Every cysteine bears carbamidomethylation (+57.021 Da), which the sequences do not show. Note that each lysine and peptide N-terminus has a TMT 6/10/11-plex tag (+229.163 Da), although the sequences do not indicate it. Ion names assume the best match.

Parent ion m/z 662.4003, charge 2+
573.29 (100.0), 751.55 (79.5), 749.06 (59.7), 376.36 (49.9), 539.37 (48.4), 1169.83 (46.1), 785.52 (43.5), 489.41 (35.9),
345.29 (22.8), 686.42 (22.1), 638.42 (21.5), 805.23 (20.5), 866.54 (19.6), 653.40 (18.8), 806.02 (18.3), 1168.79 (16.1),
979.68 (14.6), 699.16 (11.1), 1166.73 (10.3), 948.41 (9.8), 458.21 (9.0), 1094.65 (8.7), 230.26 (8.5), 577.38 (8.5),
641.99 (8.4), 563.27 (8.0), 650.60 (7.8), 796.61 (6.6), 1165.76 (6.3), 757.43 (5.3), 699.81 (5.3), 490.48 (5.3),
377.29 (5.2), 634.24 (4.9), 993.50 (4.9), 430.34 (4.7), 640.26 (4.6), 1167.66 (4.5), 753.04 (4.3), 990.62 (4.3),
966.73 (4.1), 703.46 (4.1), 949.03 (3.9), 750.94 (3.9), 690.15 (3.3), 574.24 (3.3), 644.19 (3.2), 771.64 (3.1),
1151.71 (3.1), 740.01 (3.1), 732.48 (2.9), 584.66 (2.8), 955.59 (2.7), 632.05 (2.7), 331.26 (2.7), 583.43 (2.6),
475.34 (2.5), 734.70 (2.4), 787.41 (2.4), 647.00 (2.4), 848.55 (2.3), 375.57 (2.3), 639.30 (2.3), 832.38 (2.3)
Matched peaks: 573.29 -> b3, 751.55 -> y4, 376.36 -> y1, 539.37 -> y2, 785.52 -> b5, 345.29 -> b1, 686.42 -> b4, 638.42 -> y3, 866.54 -> y5, 653.40 -> precursor-H2O^2, 979.68 -> y6, 948.41 -> b6, 458.21 -> b2, 377.29 -> y1 13C, 430.34 -> a2, 574.24 -> b3 13C, 848.55 -> y5-H2O, 639.30 -> y3 13C
Match: DLDLVYK, confident
Formula: C56[13C]8H104N10[15N]2O17 | Monoisotopic mass: 1322.7851 Da | Explained intensity: 55% | Cleavages seen: 6 of 6 | Source protein: Bud site selection protein 20 (PAPYR_6102, A0ABQ8UG92) | Location: 29-35 | Neutral mass: 1322.786 Da

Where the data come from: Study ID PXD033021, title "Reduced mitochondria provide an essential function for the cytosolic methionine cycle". The sample comes from Paratrimastix pyriformis. The sample: material: cells; tmt channels: differential centrifugation subcellular fractions (LOPIT). Digestion enzyme: trypsin. Acquisition: CID on Orbitrap Fusion. Low-resolution MS/MS; allow 0.5 m/z on fragment masses.